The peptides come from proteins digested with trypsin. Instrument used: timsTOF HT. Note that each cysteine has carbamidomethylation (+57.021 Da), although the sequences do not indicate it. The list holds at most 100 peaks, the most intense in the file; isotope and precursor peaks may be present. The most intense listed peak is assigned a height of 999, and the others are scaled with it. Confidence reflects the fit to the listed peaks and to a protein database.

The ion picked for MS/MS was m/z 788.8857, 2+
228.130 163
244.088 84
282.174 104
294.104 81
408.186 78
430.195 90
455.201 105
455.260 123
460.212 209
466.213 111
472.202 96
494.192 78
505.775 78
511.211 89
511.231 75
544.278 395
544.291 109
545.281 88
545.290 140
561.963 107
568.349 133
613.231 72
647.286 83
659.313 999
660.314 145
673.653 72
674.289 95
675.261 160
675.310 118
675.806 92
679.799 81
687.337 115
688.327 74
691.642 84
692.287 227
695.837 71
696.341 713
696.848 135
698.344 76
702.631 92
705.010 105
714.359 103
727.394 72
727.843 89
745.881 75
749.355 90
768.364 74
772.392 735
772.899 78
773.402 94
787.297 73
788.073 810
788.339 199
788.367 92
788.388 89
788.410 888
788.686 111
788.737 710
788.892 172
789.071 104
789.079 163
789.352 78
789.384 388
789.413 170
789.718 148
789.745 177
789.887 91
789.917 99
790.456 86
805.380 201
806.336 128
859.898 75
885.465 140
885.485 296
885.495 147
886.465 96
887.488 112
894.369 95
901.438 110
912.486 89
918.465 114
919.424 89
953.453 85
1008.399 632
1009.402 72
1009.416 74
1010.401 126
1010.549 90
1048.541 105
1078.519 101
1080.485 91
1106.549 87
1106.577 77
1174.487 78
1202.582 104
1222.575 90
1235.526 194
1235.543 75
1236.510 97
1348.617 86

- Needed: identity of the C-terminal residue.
  R (arginine).

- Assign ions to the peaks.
  244.088 b2, 430.195 y4-NH3, 472.202 b4, 511.211 b5-H2O, 544.278 y5, 545.281 y5 isotope, 659.313 y6, 660.314 y6 isotope, 674.289 b6-H2O, 675.261 b6-NH3, 692.287 b6, 772.392 y7, 773.402 y7 isotope, 805.380 b7, 885.485 y8, 901.438 b8-NH3, 918.465 b8, 1048.541 y9, 1202.582 y11-H2O

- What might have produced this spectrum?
  #1 ENLDGYLLDPNTGR: 99%

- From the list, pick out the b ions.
  b2, b4, b6, b7 and b8.

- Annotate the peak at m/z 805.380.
  The peak at m/z 805.380 is b7: the first 7 residues (ENLDGYL), charge 1+.

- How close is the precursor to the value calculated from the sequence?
  The m/z should be 788.8837 in theory, so the error is +2.5 ppm.